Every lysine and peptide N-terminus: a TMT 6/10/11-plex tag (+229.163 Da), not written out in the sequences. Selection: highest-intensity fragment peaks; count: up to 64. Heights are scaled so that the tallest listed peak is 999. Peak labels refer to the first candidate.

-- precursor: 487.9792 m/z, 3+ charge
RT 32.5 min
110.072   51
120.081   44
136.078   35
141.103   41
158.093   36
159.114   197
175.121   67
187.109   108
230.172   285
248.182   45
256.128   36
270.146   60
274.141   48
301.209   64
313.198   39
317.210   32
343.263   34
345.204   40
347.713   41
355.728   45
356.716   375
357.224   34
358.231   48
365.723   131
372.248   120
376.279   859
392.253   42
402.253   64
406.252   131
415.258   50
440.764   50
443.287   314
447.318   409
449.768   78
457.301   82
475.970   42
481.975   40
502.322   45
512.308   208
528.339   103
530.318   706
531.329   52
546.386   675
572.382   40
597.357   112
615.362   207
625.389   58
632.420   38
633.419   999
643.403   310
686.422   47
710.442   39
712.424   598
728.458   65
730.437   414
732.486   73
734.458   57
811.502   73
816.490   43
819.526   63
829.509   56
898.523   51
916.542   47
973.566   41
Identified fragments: 376.279 [y1+ +K] | 546.386 [y3+ +GL] | 633.419 [y4+ +S] | 317.210 [y4++] | 732.486 [y5+ +V] | 819.526 [y6+ +S] | 301.209 [b1+ +A] | 372.248 [b2+ +A] | 443.287 [b3+ +A] | 530.318 [b4+ +S] | 643.403 [b5+ +I] | 730.437 [b6+ +S] | 829.509 [b7+ +V] | 916.542 [b8+ +S] | 973.566 [b9+ +G] | 358.231 [y5-NH3++] | 512.308 [b4-H2O+] | 625.389 [b5-H2O+] | 712.424 [b6-H2O+] | 811.502 [b7-H2O+] | 898.523 [b8-H2O+] | 502.322 [a4+] | 481.975 [p-H2O+++] | 159.114 [SV-CO internal] | 187.109 [SV internal] | 274.141 [SVS internal] | 230.172 [cleaved tag]
Peptide: AAASISVSGLK [very strong]
Modifications: only the fixed ones; Elemental formula: C59[13C]8H118N14[15N]2O19; Intensity explained: 69%; Cleavages seen: 10 of 10; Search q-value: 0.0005; Precursor neutral mass: 1460.916 Da; Residues the ladder does not order: none

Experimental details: Peptides were generated by digestion with trypsin. MS2 fragmentation method: HCD.